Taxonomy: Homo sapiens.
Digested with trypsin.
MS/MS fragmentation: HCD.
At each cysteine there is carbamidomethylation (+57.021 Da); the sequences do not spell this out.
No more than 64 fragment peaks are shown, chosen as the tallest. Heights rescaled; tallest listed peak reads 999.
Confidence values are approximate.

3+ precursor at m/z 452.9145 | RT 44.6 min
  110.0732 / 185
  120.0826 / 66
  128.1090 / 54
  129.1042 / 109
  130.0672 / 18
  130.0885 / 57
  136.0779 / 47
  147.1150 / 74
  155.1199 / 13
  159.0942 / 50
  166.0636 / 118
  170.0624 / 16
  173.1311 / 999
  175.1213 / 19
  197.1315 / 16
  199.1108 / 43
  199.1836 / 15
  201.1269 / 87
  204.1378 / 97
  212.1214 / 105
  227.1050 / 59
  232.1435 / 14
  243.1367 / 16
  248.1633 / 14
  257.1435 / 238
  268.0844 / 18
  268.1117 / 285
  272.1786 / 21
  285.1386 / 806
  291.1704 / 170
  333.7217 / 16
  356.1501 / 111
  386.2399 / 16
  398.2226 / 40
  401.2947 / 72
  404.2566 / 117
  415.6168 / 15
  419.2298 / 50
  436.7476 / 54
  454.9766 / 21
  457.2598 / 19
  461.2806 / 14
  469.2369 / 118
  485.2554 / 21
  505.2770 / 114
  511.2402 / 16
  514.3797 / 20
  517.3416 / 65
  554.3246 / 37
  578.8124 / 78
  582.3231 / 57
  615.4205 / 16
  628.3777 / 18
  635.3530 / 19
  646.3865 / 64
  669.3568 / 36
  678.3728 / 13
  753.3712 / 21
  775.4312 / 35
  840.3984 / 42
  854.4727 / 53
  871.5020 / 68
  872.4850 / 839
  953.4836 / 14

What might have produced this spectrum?
SLFHPEQ(deam)LLSGK
Match probability: 99%

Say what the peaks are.
ion	m/z
y1 +K	147.1150
y2 +G	204.1378
y3 +S	291.1704
y4 +L	404.2566
y5 +L	517.3416
y6 +Q(deam)	646.3865
y7 +E	775.4312
y8 +P	872.4850
y8^2+	436.7476
y9^2+ +H	505.2770
y10^2+ +F	578.8124
y11^2+ +L	635.3530
b2 +SL	201.1269
b4 +FH	485.2554
b7 +PEQ(deam)	840.3984
b8 +L	953.4836
y1-18	129.1042
y1-17	130.0885
y6-18	628.3777
y8-18	854.4727
a2	173.1311
a4	457.2598
internal-PE-28	199.1108
internal-PE	227.1050
internal-Q(deam)L	243.1367
internal-FH-28	257.1435
internal-FH	285.1386
internal-PEQ(deam)	356.1501
internal-LFH	398.2226
internal-PEQ(deam)L	469.2369
internal-FHPE	511.2402
internal-PEQ(deam)LL	582.3231
internal-PEQ(deam)LLS	669.3568
imm(H)	110.0732
imm(F)	120.0826

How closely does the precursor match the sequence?
The calculated value is m/z 452.9101, and the resulting error is +9.7 ppm.